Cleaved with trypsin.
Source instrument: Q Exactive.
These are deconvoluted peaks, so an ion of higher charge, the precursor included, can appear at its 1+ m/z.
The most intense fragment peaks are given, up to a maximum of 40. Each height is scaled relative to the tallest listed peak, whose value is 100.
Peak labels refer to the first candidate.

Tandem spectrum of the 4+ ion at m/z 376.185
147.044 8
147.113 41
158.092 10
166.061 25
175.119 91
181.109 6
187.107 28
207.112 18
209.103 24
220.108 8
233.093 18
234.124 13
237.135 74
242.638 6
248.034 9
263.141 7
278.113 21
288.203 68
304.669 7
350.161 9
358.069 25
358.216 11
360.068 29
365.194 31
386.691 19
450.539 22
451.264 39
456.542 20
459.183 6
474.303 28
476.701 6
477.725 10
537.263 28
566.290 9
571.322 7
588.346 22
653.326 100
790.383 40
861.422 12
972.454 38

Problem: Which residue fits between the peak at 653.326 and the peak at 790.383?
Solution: The match is histidine (H): gap 137.057, residue mass 137.059.

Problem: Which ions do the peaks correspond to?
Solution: {"y1 +R": 175.119, "y2 +L": 288.203, "y3 +Y": 451.264, "y4 +D": 566.290, "y5 +S": 653.326, "y6 +H": 790.383, "y7 +A": 861.422, "b2 +VH": 237.135, "b3 +Q": 365.194, "y1-NH3": 158.092, "y6-H2O 2+": 386.691, "y8-H2O": 972.454, "internal AH-CO": 181.109, "internal AH": 209.103}

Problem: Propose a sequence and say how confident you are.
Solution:
#1 VHQFEAHSDYLR (almost certain, 99%)

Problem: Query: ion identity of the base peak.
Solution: You are looking at y5 at m/z 653.326, which corresponds to the last 5 residues (SDYLR), charge 1+.

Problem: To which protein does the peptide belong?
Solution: Probable coatomer subunit beta' (copb-2, Q20168), residues 92 to 103.

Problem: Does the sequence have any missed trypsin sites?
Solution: Count: 0.

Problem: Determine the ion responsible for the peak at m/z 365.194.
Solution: The signal at m/z 365.194 is annotated b3: the first 3 residues (VHQ), charge 1+.